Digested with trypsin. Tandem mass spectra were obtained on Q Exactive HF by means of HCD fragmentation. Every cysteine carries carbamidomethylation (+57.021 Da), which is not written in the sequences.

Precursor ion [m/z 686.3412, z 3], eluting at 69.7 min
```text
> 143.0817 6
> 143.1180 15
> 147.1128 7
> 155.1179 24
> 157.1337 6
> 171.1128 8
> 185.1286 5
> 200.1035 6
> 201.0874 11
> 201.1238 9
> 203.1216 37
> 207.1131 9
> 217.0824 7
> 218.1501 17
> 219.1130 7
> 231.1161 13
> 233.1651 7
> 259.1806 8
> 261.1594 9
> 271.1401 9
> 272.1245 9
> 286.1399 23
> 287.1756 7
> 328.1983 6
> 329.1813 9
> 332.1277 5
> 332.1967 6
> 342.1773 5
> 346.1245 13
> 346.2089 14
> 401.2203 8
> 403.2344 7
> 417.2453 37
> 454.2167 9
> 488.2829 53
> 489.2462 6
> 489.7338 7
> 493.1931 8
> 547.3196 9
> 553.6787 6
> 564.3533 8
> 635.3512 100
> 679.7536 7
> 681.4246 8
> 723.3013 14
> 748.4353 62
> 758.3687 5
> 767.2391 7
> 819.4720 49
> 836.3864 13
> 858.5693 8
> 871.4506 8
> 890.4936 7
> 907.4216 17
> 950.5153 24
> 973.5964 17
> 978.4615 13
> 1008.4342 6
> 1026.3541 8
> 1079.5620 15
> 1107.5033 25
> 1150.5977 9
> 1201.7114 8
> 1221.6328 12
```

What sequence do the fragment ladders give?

Charge 3+ and m/z 686.3412 put the neutral mass of the precursor at 2056.002 Da.

y-ion ladder, read starting at the C-terminus, from H2O plus a proton (19.018):
y1 147.1128: +128.0950 = K
y2 218.1501: +71.0373 = A
y3 346.2089: +128.0588 = Q
y4 417.2453: +71.0364 = A
y5 488.2829: +71.0376 = A
y6 635.3512: +147.0683 = F
y7 748.4353: +113.0841 = L/I
y8 819.4720: +71.0367 = A
y9 950.5153: +131.0433 = M
y10 1079.5620: +129.0467 = E
y11 1150.5977: +71.0357 = A
y12 1221.6328: +71.0351 = A
The gap from the last y ion to the whole peptide (MH+) is 835.38, which corresponds to a gap, not read here

The b-ion series, read from the N-terminus, with a start of 1.007 (one proton):
b2 231.1161: +230.1088 = tentatively E + T, or M + V, order unknown
b 723.3013: +492.1852 = a gap, not read here
b 836.3864: +113.0851 = L/I
b 907.4216: +71.0352 = A
b 978.4615: +71.0399 = A
b 1107.5033: +129.0418 = E

Partial sequence: [230.1088 Da][492.1852 Da]LAAEMALFAAQAK. Any L could be I.

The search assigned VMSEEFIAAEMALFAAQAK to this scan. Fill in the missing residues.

230.1088 Da is VM, whose residues add up to 230.109.
492.1852 Da is SEEF, whose residues add up to 492.186.
The whole peptide comes to 2056.001 Da, against 2056.002 measured.

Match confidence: 99%
Annotated peaks: 147.11: y1+ | 218.15: y2+ | 346.21: y3+ | 417.25: y4+ | 488.28: y5+ | 635.35: y6+ | 748.44: y7+ | 819.47: y8+ | 950.52: y9+ | 1079.56: y10+ | 1150.60: y11+ | 1221.63: y12+ | 231.12: b2+ | 723.30: b6+ | 836.39: b7+ | 907.42: b8+ | 978.46: b9+ | 1107.50: b10+ | 201.12: y2-NH3+ | 328.20: y3-H2O+ | 329.18: y3-NH3+ | 203.12: a2+ | 143.08: internal AA | 157.13: internal IA-CO | 185.13: internal IA | 200.10: internal AQ | 201.09: internal AE | 217.08: internal SE | 219.11: internal FA | 233.17: internal FI-CO | 261.16: internal FI | 271.14: internal AAQ | 272.12: internal AAE | 332.13: internal AEM | 332.20: internal FIA | 342.18: internal AAQA | 346.12: internal SEE | 403.23: internal FIAA | 493.19: internal SEEF